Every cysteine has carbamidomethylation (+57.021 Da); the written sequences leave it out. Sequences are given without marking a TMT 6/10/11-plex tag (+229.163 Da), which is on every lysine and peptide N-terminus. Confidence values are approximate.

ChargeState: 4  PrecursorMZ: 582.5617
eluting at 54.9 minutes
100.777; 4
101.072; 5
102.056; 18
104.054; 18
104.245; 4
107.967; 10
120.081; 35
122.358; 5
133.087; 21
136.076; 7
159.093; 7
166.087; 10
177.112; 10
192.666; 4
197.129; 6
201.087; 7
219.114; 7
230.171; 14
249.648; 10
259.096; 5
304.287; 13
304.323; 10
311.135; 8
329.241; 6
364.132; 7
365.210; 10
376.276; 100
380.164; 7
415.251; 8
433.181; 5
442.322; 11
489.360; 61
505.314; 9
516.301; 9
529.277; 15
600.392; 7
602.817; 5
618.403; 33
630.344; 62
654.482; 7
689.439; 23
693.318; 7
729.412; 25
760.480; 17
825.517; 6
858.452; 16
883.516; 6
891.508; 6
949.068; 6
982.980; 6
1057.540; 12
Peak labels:
ion	m/z
y1 +K	376.276
y2 +I	489.360
y3 +E	618.403
y4 +A	689.439
y5 +A	760.480
y6 +M	891.508
b2 +NA	415.251
b3 +T	516.301
b4 +N	630.344
b5 +V	729.412
b6 +E	858.452
b8 +QA	1057.540
y3-H2O	600.392
internal AE	201.087
internal AF	219.114
internal FMT	380.164
immonium Q	101.072
immonium E	102.056
immonium M	104.054
immonium F	120.081
whole tag	230.171
Potential peptides:
* NATNVEQAFMTMAAEIK [confident, 99%]
Chemical formula: C95[13C]8H169N23[15N]2O31S2 | Calculated mass: 2326.2067 Da | Matched intensity: 67% | Backbone bonds with an ion: 12 of 16 | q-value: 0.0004 | Measured neutral mass: 2326.218 Da | Stretches of unproven order: N1-A2, Q7-A8, F9-T11

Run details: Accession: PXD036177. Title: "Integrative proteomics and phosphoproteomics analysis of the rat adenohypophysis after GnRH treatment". The sample was taken from Rattus norvegicus. The study asks how gonadotropin-releasing hormone (GnRH) stimulation changes protein abundance and protein phosphorylation in the rat adenohypophysis, in relation to FSH synthesis and secretion. Male rats received a GnRH analog (gonadorelin) or served as negative controls, three pooled replicates per group. Samples were TMT-labelled, combined, fractionated by high-pH HPLC and analysed for the proteome and an IMAC-enriched phosphoproteome. Conditions of this sample: material: adenohypophysis; multiplexed conditions: negative control and GnRH (gonadorelin) treated. Digestion enzyme: trypsin. The instrument in this experiment was Q Exactive HF; ions were fragmented by HCD.